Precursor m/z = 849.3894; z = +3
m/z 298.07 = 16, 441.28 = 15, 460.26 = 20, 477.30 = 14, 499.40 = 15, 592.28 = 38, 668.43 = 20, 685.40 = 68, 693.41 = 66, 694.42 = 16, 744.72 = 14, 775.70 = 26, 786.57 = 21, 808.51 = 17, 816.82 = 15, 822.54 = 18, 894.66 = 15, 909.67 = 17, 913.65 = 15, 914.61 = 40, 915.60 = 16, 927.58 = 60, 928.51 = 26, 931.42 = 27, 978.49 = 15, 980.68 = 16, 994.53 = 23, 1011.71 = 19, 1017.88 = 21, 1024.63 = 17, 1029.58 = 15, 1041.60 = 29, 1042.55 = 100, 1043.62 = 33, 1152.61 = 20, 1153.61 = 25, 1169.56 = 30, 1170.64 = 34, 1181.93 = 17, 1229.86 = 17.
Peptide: WKVDGVTQNSNFQN[Deamidated]SFTDQDSK, 0.50; alternatively WKVDGVTQN[Deamidated]SNFQNSFTDQDSK, 0.20; alternatively WKVDGVTQNSNFQNSFTDQDSK at M+1, 0.10; alternatively WKVDGVTQNSN[Deamidated]FQNSFTDQDSK, 0.05
From protein: Ig-like domain-containing protein (JEQ12_013893, A0A836A6X3)
Taxon: Ovis aries
Measured neutral mass: 2545.146 Da
Assignments, assuming the first: y4 = 477.30, y5 = 592.28, y6 = 693.41, y9 = 1042.55, y10 = 1170.64, y14²⁺ = 816.82, y16²⁺ = 931.42, b6 = 685.40, b7 = 786.57, b8 = 914.61, y4-NH3 = 460.26, y7-H2O = 822.54, y10-H2O = 1152.61, y10-NH3 = 1153.61, b6-NH3 = 668.43, y8 or b16²⁺ = 927.58, y6 isotope = 694.42, b8 isotope = 915.60, y9 isotope = 1043.62

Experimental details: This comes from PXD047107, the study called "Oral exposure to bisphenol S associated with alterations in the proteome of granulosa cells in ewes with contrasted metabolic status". Sample from Ovis aries. Enzyme used for proteolysis: trypsin. The mass spectrometer was LTQ Orbitrap Velos. Expect fragment mass errors of up to 0.5 m/z.